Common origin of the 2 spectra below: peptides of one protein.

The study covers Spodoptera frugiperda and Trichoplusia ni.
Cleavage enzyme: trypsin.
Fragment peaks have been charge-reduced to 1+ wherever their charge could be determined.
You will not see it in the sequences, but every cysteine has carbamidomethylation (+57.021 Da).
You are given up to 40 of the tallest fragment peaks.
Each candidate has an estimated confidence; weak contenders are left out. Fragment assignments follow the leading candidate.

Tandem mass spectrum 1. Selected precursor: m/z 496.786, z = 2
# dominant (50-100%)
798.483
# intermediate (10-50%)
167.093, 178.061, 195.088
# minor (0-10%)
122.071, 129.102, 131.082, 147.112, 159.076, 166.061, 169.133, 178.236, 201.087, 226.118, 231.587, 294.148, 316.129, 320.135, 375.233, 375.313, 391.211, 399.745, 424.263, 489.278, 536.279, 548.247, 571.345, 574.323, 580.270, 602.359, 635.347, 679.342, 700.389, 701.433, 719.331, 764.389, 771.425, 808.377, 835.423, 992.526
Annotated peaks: 167.09 [a2], 195.09 [b2], 375.23 [y3], 391.21 [b4], 399.75 [y7^2], 489.28 [y4], 602.36 [y5], 701.43 [y6], 798.48 [y7]
Match: GHPVINVTR (almost certain, 99%)

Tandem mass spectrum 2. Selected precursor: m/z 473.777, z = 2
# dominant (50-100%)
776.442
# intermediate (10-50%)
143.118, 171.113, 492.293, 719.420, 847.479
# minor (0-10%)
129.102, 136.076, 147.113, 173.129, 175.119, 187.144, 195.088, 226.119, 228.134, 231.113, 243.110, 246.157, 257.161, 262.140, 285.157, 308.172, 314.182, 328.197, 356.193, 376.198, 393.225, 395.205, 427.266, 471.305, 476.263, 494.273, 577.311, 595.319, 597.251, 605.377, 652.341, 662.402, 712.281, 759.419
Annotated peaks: 143.12 [a2], 171.11 [b2], 175.12 [y1], 228.13 [b3], 243.11 [int. AGGG], 246.16 [y2], 257.16 [a4], 285.16 [b4], 376.20 [y3-NH3], 393.23 [y3], 492.29 [y4], 605.38 [y5], 662.40 [y6], 719.42 [y7], 759.42 [y8-NH3], 776.44 [y8], 847.48 [y9]
Match: VAGGGIVFAR (almost certain, 99%)

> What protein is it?
Aladin-like (LOC113499421, A0A7E5W4V7, Trichoplusia ni).

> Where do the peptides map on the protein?
GHPVINVTR (44-52), VAGGGIVFAR (284-293).

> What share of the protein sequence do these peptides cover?
Coverage = 19/474 residues = 4%.